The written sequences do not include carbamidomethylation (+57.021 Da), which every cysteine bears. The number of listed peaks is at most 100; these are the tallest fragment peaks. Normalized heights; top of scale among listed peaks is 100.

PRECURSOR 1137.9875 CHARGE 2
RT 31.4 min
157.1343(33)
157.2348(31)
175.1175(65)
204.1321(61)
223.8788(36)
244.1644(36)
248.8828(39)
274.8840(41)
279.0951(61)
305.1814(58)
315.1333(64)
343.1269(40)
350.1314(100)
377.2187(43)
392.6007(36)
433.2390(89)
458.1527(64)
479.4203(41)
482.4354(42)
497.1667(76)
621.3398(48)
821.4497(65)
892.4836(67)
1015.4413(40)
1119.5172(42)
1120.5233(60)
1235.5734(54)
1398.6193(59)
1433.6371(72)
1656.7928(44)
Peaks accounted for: 204.1321 -> y2; 305.1814 -> y3; 433.2390 -> y5; 821.4497 -> y9; 892.4836 -> y10; 1433.6371 -> y14; 279.0951 -> b2; 350.1314 -> b3; 497.1667 -> b4
Rank 1: YDAM[Oxidation]VM[Oxidation]VDECHAAGFIGATGK (highly likely, 90%)
Modified residues: oxidation on M4 and oxidation on M6 | Elemental formula: C96H147N25O33S3 | Mass error: -6.6 ppm | Cleavages seen: 9 of 20 | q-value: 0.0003 | Source protein: 2-amino-3-ketobutyrate coenzyme A ligase (kbl, A5FM40) | Protein positions: 203-223 | Species: Flavobacterium johnsoniae | Stretches of unproven order: Y1-D2, V5-V7, D8-H11, A13-I16, G17-A18, G20-K21

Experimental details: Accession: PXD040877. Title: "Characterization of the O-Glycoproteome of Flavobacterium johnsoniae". The sample was sourced from Flavobacterium johnsoniae UW101. Cleaved with trypsin. Instrument for these spectra: Orbitrap Fusion Lumos.